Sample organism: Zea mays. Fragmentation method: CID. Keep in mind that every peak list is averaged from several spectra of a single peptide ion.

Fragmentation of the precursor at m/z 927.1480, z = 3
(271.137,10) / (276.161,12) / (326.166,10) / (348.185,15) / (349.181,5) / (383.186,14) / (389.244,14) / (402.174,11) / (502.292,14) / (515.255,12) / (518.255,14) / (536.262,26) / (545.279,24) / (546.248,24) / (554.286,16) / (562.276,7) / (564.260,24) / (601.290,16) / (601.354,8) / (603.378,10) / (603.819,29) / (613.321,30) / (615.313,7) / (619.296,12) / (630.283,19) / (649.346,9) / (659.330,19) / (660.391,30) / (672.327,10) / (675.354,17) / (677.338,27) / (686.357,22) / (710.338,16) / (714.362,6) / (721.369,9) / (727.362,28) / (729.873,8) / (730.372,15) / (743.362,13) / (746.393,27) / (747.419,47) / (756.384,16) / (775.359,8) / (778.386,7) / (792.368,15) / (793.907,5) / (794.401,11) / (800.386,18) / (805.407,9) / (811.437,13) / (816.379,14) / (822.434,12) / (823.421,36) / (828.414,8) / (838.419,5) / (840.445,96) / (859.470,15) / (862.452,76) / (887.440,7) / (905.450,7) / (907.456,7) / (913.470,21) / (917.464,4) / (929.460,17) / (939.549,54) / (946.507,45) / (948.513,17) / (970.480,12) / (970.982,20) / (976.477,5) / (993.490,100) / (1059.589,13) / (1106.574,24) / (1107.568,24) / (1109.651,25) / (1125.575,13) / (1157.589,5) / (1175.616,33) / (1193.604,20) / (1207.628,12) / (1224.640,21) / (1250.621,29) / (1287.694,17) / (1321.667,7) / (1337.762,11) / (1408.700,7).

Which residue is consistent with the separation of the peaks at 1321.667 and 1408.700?
The gap comes to 87.033. The residue that fits is serine (S), residue mass 87.032.

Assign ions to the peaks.
- y2, 276.161
- y3, 389.244
- y5, 603.378
- y6, 660.391
- y7, 747.419
- y8, 862.452
- y9, 993.490
- y10, 1106.574
- y11, 1193.604
- y12, 1250.621
- y13, 1321.667
- y14, 1408.700
- y15^2, 778.386
- y19^2, 970.480
- b6, 613.321
- b7, 727.362
- b8, 840.445
- b11, 1125.575
- b12, 1224.640
- y9-NH3, 976.477
- y10-NH3^2, 545.279
- b7-NH3, 710.338
- b8-H2O, 822.434
- b8-NH3, 823.421
- b11-H2O, 1107.568
- b12-NH3, 1207.628
- PTSVFS internal, 619.296
- y19^2 isotope, 970.982

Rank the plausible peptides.
VGSQQLNLPTSVFSAGSLMDSGTIITR, probability 0.99

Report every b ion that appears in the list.
b6, b7, b8, b11 and b12.

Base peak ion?
m/z 993.490, ion y9, the last 9 residues (MDSGTIITR), charge 1+.

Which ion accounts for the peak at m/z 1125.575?
At m/z 1125.575: b11, corresponding to the first 11 residues (VGSQQLNLPTS), charge 1+.